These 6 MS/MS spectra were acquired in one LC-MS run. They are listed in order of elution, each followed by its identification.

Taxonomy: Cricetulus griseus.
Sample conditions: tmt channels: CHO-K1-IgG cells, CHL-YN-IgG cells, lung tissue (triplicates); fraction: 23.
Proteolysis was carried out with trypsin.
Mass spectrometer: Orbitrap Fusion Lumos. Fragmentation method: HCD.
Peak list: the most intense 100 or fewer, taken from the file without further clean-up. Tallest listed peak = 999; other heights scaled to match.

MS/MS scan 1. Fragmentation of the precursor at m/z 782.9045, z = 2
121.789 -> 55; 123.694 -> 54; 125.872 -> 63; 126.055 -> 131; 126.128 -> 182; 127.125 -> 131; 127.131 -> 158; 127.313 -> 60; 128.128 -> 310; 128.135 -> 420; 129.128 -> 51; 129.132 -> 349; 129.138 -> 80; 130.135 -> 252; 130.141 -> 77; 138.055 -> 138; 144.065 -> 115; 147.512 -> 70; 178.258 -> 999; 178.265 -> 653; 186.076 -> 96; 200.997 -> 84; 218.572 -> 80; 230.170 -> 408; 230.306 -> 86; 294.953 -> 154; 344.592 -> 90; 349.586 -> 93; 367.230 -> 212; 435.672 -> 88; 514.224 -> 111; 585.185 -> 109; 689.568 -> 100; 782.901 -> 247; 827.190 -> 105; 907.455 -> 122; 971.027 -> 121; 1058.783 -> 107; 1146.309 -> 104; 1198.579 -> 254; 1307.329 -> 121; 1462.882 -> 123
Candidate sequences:
- [+229.1629]-HYQAEEK[+229.1629]SD - high, 90%
Modifications: a TMT 6/10/11-plex tag on the N-terminus and a TMT 6/10/11-plex tag on K7
Calculated monoisotopic mass: 1563.7935 Da
Protein match: General transcription factor IIF subunit 2 (Gtf2f2, G3H834)
Protein's organism: Cricetulus griseus
Marked peaks: 126.128: tag reporter, 127.125: tag reporter, 127.131: tag reporter, 128.128: tag reporter, 128.135: tag reporter, 129.128: tag reporter, 129.132: tag reporter, 129.138: tag reporter, 130.135: tag reporter, 130.141: tag reporter, 230.170: tag ion, 367.230: b1, 782.901: parent(2+), 907.455: y6, 1198.579: y8

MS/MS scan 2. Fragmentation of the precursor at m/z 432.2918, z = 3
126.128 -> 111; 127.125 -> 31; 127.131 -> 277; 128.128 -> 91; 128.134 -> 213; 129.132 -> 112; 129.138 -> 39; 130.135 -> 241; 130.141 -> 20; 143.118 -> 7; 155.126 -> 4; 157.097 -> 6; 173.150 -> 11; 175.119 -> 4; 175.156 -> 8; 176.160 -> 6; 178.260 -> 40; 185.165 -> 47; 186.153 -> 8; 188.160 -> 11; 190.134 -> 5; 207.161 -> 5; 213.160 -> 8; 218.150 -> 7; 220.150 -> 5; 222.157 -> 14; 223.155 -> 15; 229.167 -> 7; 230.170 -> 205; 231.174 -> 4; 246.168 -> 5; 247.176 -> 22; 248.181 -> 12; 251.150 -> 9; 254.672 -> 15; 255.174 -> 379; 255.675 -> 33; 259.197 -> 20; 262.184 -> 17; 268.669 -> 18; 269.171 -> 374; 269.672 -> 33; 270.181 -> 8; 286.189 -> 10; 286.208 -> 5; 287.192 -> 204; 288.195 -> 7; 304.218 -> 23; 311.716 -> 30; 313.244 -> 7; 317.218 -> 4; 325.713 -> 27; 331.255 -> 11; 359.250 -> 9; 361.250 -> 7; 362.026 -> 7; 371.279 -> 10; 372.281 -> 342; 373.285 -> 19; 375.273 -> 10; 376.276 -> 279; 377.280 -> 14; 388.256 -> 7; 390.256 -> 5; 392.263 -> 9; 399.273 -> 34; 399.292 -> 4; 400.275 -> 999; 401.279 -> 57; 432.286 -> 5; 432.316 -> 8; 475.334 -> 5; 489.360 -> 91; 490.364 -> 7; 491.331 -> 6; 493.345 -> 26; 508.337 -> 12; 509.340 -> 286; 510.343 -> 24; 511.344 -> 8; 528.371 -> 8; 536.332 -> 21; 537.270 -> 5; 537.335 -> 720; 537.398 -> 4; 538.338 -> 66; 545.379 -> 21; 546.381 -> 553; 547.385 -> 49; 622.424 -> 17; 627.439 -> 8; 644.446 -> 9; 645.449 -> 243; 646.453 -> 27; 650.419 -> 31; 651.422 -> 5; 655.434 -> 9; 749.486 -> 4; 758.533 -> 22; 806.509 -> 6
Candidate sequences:
- [+229.1629]-GLHLVGLK[+229.1629] - very high, 99%
Modifications: a TMT 6/10/11-plex tag on the N-terminus and a TMT 6/10/11-plex tag on K8
Calculated monoisotopic mass: 1293.8538 Da
Marked peaks: 126.128: tag reporter, 127.125: tag reporter, 127.131: tag reporter, 128.128: tag reporter, 128.134: tag reporter, 129.132: tag reporter, 129.138: tag reporter, 130.135: tag reporter, 130.141: tag reporter, 157.097: internal VG, 185.165: internal LV-28, 213.160: internal LV, 223.155: internal LH-28, 230.170: tag ion, 231.174: tag ion+i, 251.150: internal LH, 259.197: a1, 269.171: b3(2+), 269.672: b3(2+)+i, 270.181: internal LVG, 287.192: b1, 288.195: b1+i, 325.713: b4(2+), 359.250: y1-17, 372.281: a2, 373.285: a2+i, 376.276: y1, 377.280: y1+i, 400.275: b2, 401.279: b2+i, 489.360: y2, 490.364: y2+i, 509.340: a3, 510.343: a3+i, 511.344: a3+2i, 528.371: y3-18, 537.335: b3, 538.338: b3+i, 546.381: y3, 547.385: y3+i, 622.424: a4, 627.439: y4-18, 645.449: y4, 646.453: y4+i, 650.419: b4, 651.422: b4+i, 749.486: b5, 758.533: y5, 806.509: b6

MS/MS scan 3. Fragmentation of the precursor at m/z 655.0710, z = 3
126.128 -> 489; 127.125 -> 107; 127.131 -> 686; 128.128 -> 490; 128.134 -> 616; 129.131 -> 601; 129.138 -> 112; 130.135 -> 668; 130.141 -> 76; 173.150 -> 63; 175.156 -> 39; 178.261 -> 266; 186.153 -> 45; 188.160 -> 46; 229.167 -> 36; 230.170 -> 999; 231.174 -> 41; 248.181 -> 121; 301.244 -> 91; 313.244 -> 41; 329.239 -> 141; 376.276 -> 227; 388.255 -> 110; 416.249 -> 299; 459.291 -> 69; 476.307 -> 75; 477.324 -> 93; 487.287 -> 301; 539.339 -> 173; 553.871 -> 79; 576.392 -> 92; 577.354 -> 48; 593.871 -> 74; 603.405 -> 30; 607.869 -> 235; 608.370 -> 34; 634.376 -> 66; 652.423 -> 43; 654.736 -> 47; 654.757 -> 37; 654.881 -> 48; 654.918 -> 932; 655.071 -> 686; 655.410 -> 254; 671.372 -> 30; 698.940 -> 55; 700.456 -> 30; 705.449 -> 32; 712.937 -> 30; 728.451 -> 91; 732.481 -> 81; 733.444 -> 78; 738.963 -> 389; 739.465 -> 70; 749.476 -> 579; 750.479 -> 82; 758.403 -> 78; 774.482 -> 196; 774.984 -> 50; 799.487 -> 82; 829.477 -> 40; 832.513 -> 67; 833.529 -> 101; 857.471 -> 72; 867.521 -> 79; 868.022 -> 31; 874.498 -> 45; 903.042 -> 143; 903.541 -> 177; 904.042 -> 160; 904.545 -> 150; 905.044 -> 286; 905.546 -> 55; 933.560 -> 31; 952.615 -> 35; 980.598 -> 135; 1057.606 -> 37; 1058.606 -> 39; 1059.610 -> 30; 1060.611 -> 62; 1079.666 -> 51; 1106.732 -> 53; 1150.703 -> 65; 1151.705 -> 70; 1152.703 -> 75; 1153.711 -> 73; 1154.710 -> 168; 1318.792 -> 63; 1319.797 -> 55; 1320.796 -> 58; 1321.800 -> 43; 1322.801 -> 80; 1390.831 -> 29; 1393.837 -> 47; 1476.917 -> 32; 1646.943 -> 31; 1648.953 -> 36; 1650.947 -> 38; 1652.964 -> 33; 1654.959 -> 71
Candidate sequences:
- [+229.1629]-WAPSSVK[+229.1629]PIYK[+229.1629] - very high, 99%
Modifications: a TMT 6/10/11-plex tag on the N-terminus, a TMT 6/10/11-plex tag on K7 and a TMT 6/10/11-plex tag on K11
Calculated monoisotopic mass: 1962.1911 Da
Marked peaks: 126.128: tag reporter, 127.125: tag reporter, 127.131: tag reporter, 128.128: tag reporter, 128.134: tag reporter, 129.131: tag reporter, 129.138: tag reporter, 130.135: tag reporter, 130.141: tag reporter, 230.170: tag ion, 231.174: tag ion+i, 376.276: y1, 388.255: a1, 416.249: b1, 459.291: a2, 487.287: b2, 539.339: y2, 553.871: y5(2+), 603.405: y6(2+), 607.869: b7(2+), 608.370: b7(2+)+i, 652.423: y3, 655.071: parent(3+), 655.410: parent(3+)+i, 671.372: b4, 712.937: b9(2+), 728.451: internal PSSVK[+229.1629], 738.963: y9(2+), 739.465: y9(2+)+i, 749.476: y4, 750.479: y4+i, 758.403: b5, 774.482: y10(2+), 774.984: y10(2+)+i, 829.477: a6, 857.471: b6, 1106.732: y5, 1476.917: y9
Probable second peptide in the scan: [+229.1629]-VFTGVVTK[+229.1629], charge 2, m/z 654.92; its peaks: 476.307: b2, 477.324: y2, 576.392: y3, 577.354: b3, 634.376: b4, 732.481: y5, 733.444: b5, 832.513: b6, 833.529: y6, 933.560: b7, 980.598: y7

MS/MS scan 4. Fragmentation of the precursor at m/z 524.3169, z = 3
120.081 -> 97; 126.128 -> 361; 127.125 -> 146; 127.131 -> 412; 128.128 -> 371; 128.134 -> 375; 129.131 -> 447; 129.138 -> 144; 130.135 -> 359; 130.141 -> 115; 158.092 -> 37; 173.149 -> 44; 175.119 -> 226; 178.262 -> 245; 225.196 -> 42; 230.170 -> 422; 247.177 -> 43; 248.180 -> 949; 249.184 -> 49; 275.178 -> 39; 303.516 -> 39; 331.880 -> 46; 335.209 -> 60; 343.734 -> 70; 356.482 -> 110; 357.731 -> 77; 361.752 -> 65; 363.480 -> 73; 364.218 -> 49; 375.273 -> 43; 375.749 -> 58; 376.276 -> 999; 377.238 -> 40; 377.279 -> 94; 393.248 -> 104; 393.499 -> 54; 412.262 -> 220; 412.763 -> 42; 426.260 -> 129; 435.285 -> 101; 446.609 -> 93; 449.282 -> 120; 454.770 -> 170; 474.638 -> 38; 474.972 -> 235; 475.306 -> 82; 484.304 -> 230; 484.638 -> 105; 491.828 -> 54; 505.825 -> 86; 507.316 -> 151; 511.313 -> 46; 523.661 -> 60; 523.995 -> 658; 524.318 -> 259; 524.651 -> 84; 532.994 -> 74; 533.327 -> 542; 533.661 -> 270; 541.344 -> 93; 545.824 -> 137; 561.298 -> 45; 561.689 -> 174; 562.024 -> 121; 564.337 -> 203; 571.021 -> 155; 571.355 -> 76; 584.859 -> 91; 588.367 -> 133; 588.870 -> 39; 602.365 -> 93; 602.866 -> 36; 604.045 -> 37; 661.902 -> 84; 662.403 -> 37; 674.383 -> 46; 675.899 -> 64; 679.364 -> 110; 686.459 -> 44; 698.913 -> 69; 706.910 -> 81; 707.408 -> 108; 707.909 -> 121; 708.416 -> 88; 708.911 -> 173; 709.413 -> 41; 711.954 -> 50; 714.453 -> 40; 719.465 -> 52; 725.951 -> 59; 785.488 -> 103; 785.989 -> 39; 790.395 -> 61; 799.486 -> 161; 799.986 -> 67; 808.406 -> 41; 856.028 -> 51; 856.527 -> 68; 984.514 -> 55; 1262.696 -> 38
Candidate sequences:
- [+229.1629]-K[+229.1629]YFLASLDR - high, 90%
Modifications: a TMT 6/10/11-plex tag on the N-terminus and a TMT 6/10/11-plex tag on K1
Calculated monoisotopic mass: 1569.9285 Da
Protein match: RNA polymerase-associated protein CTR9 homolog (Ctr9, G3HYL1)
Protein's organism: Cricetulus griseus
Marked peaks: 120.081: Imm-F, 126.128: tag reporter, 127.125: tag reporter, 127.131: tag reporter, 128.128: tag reporter, 128.134: tag reporter, 129.131: tag reporter, 129.138: tag reporter, 130.135: tag reporter, 130.141: tag reporter, 158.092: y1-17, 175.119: y1, 230.170: tag ion, 375.749: b2(2+), 449.282: b3(2+), 505.825: b4(2+), 524.318: parent(3+), 524.651: parent(3+)+i, 541.344: b5(2+), 561.298: y5, 584.859: b6(2+), 674.383: y6, 698.913: b8(2+), 984.514: y8

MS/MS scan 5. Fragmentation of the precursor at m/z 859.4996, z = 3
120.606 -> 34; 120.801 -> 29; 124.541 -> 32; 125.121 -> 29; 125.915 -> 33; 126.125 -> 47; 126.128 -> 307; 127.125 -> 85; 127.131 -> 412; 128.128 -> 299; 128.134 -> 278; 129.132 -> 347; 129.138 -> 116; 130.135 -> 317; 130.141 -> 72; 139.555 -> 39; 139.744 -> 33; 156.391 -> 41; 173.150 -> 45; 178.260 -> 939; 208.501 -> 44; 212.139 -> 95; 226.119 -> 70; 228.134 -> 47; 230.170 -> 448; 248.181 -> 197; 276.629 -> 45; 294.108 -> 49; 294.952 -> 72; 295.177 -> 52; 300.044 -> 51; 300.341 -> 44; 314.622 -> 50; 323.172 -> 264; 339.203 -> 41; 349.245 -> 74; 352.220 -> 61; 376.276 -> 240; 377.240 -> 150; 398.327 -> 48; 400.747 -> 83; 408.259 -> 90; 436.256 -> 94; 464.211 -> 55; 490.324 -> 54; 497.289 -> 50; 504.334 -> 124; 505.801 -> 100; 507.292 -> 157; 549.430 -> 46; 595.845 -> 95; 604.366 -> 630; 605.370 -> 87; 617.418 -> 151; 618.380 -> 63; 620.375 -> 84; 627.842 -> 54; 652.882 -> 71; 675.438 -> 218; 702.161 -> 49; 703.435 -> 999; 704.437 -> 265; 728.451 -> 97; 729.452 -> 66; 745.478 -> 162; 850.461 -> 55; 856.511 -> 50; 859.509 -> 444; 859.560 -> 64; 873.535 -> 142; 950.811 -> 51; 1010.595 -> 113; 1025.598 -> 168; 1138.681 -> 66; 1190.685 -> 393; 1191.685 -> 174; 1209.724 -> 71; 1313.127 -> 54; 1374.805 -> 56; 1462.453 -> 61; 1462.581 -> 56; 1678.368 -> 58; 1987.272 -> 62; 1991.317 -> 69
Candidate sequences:
- [+229.1629]-FINVPPQIALPM[+15.9949]HQQLQK[+229.1629] - very high, 99%
Modifications: a TMT 6/10/11-plex tag on the N-terminus, oxidation on M12 and a TMT 6/10/11-plex tag on K18
Calculated monoisotopic mass: 2575.4714 Da
Protein match: BRCA2 and CDKN1A-interacting protein (Bccip, G3IGN7)
Protein's organism: Cricetulus griseus
Marked peaks: 126.125: tag reporter, 126.128: tag reporter, 127.125: tag reporter, 127.131: tag reporter, 128.128: tag reporter, 128.134: tag reporter, 129.132: tag reporter, 129.138: tag reporter, 130.135: tag reporter, 130.141: tag reporter, 226.119: internal PQ, 228.134: internal IN, 230.170: tag ion, 323.172: internal PPQ, 339.203: internal PQI, 349.245: a1, 376.276: y1, 377.240: b1, 436.256: internal PPQI, 490.324: b2, 497.289: y6-17(2+), 504.334: y2, 505.801: y6(2+), 507.292: internal PPQIA, 595.845: y8-64(2+), 604.366: b3, 605.370: b3+i, 617.418: y3, 620.375: internal PPQIAL, 627.842: y8(2+), 675.438: a4, 703.435: b4, 704.437: b4+i, 728.451: y4-17, 729.452: y4-17+i, 745.478: y4, 856.511: y5-17, 873.535: y5, 1010.595: y6, 1025.598: b7, 1138.681: b8, 1190.685: y8-64, 1191.685: y8-64+i, 1209.724: b9, 1374.805: y10-64

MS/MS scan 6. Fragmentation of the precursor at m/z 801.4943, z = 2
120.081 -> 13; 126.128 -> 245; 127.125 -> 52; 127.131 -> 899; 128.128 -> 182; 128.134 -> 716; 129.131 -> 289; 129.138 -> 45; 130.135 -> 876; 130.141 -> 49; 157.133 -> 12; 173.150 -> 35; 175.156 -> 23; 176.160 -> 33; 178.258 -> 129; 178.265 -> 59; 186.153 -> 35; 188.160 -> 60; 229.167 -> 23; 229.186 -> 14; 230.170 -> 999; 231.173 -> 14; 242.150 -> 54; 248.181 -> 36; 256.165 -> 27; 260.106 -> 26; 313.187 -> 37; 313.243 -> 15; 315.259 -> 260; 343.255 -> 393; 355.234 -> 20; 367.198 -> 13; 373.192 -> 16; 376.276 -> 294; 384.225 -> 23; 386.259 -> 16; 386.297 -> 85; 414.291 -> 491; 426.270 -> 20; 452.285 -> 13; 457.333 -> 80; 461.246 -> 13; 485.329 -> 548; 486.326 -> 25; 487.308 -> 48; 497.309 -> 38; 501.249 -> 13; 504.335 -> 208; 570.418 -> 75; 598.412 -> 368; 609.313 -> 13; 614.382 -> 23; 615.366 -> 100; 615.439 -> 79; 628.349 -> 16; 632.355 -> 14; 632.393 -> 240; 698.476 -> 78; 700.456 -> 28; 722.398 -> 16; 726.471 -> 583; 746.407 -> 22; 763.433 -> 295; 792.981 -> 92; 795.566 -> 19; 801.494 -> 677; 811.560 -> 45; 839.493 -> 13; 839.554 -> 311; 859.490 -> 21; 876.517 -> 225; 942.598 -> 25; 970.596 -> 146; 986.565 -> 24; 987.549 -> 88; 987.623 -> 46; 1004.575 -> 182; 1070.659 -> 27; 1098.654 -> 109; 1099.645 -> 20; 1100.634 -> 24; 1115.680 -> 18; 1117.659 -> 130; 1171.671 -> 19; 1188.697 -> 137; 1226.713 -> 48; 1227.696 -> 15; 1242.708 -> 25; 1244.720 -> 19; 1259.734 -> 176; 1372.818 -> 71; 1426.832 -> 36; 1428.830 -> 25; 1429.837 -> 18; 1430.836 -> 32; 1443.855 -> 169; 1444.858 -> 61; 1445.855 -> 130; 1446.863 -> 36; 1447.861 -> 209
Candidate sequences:
- [+229.1629]-LAALQLMQQK[+229.1629] - very high, 99%
Modifications: a TMT 6/10/11-plex tag on the N-terminus and a TMT 6/10/11-plex tag on K10
Calculated monoisotopic mass: 1600.9740 Da
Marked peaks: 126.128: tag reporter, 127.125: tag reporter, 127.131: tag reporter, 128.128: tag reporter, 128.134: tag reporter, 129.131: tag reporter, 129.138: tag reporter, 130.135: tag reporter, 130.141: tag reporter, 230.170: tag ion, 231.173: tag ion+i, 242.150: internal LQ, 256.165: internal AAL, 260.106: internal MQ, 313.187: internal ALQ, 315.259: a1, 343.255: b1, 355.234: internal LQL, 373.192: internal QLM, 376.276: y1, 384.225: internal AALQ, 386.297: a2, 414.291: b2, 426.270: internal ALQL, 457.333: a3, 485.329: b3, 486.326: y2-18, 487.308: y2-17, 501.249: internal QLMQ, 504.335: y2, 570.418: a4, 598.412: b4, 614.382: y3-18, 615.366: y3-17, 632.393: y3, 698.476: a5, 726.471: b5, 746.407: y4-17, 763.433: y4, 792.981: parent-17(2+), 801.494: parent(2+), 811.560: a6, 839.554: b6, 859.490: y5-17, 876.517: y5, 942.598: a7, 970.596: b7, 987.549: y6-17, 1004.575: y6, 1070.659: a8, 1098.654: b8, 1100.634: y7-17, 1117.659: y7, 1171.671: y8-17, 1188.697: y8, 1226.713: b9, 1242.708: y9-17, 1259.734: y9